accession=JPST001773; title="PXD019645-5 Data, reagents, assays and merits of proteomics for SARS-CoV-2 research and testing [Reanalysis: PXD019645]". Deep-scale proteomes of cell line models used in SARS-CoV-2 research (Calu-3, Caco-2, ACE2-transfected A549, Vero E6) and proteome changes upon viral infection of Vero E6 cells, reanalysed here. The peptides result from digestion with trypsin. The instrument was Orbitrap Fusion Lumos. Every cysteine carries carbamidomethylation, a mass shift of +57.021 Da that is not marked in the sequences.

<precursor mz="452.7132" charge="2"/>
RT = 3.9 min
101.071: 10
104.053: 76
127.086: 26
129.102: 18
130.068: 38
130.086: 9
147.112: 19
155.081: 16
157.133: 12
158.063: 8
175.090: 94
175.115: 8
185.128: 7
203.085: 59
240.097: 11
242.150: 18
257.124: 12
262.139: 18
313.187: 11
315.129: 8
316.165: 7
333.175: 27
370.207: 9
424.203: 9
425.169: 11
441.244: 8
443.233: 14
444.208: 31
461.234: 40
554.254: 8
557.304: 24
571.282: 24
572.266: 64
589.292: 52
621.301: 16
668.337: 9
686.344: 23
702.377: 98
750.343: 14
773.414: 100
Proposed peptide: MSPQEGQK
Certainty: probable, 85%
Molecular formula: C36H61N11O14S | Calculated monoisotopic mass: 903.4120 Da | Mass error: -0.2 ppm | Bonds covered: 4 of 7 | Order not fixed by the main ion series: M1-S2, E5-Q7
Peak assignments:
imm. Q 101.071
imm. M 104.053
y1-H2O 129.102
y1-NH3 130.086
y1 147.112
internal-QEG 315.129
y4-H2O 443.233
parent-NH3²⁺ 444.208
y4 461.234
y5-H2O 571.282
y5-NH3 572.266
y5 589.292
y6-H2O 668.337
y6 686.344